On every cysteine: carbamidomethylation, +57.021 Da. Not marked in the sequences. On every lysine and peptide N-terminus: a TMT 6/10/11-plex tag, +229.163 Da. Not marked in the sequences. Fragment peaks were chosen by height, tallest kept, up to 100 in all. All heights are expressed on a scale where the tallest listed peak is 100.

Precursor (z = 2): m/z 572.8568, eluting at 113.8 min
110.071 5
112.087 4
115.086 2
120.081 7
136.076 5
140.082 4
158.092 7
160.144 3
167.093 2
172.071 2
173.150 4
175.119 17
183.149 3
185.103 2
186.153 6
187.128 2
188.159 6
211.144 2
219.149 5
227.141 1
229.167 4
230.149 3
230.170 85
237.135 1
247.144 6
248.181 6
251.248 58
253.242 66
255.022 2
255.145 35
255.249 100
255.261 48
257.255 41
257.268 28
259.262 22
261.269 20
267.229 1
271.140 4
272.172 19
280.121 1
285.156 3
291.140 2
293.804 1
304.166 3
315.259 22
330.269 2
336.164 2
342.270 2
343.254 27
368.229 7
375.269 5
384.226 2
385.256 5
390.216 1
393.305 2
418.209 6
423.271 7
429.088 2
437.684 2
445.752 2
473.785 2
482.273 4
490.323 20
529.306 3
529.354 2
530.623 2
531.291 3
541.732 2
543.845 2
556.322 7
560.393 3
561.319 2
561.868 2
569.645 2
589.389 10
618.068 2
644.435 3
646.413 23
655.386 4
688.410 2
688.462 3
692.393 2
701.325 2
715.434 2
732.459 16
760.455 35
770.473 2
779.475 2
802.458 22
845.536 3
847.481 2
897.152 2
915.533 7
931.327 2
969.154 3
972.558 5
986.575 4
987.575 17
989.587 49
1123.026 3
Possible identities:
- IFVGNLPR, probability 0.99
Mods: only the fixed ones
Formula: C51[13C]4H90N13[15N]O12
Monoisotopic mass: 1143.6967 Da
Precursor error: +2.0 ppm
Intensity explained: 38%
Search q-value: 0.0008
Protein match: RNA binding motif protein 4.3 (A0A3Q2GF27)
Residues: 4-11
Taxon: Cyprinodon variegatus
Order not shown by the fragments: none
Matched peaks: [(112.087, "R-NH3 immonium"), (120.081, "F immonium"), (158.092, "y1-NH3"), (175.119, "y1"), (230.170, "intact tag"), (255.145, "y2-NH3"), (271.140, "VGN internal"), (272.172, "y2"), (285.156, "GNL internal"), (304.166, "FVG internal"), (315.259, "a1"), (343.254, "b1"), (368.229, "y3-NH3"), (384.226, "VGNL internal"), (385.256, "y3"), (418.209, "FVGN internal"), (482.273, "y4-NH3"), (490.323, "b2"), (556.322, "y5"), (589.389, "b3"), (646.413, "b4"), (655.386, "y6"), (732.459, "a5"), (760.455, "b5"), (802.458, "y7")]

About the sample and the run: Sampled organism(s): Cyprinodon variegatus. Experimental condition: run type: fraction series; material: liver; sex: male; TMT mix: 5 ethinyl estradiol 100 ng/L pools and 5 solvent control (DMSO) pools; time: 7 days exposure. enzyme=trypsin. Which instrument? LTQ Orbitrap Elite.